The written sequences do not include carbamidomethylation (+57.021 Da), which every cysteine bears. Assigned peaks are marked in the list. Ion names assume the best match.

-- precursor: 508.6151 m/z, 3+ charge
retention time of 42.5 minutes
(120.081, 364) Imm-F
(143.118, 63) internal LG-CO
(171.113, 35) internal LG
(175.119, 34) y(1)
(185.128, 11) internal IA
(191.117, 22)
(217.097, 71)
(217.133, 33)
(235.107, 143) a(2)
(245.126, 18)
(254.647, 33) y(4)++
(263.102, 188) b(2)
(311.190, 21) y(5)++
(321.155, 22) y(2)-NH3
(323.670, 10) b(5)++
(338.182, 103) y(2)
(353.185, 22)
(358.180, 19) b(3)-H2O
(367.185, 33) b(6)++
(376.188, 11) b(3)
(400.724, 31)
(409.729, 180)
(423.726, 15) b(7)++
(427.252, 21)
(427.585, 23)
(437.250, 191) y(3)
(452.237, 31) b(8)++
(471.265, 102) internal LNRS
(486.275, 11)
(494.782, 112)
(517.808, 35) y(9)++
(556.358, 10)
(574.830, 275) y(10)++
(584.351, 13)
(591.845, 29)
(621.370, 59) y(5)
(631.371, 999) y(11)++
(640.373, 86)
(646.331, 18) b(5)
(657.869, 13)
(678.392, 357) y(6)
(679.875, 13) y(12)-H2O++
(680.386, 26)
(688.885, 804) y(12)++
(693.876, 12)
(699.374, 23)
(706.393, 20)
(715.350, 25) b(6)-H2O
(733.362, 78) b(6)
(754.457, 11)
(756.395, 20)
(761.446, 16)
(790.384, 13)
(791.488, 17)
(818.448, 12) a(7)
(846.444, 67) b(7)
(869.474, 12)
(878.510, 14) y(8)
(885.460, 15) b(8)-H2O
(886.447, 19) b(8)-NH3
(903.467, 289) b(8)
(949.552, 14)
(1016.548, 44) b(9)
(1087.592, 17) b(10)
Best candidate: FDLNRSLGIAVYR
Confidence in the match: near certain, 99%
Competing matches: none
Modified residues: none
Formula: C69H110N20O19
Calculated mass: 1522.8256 Da
Mass error: -1.4 ppm
Explained intensity: 84%
Precursor neutral mass: 1522.823 Da
Order not fixed by the main ion series: none

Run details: Fragmentation type: HCD. Material: synthetic peptides.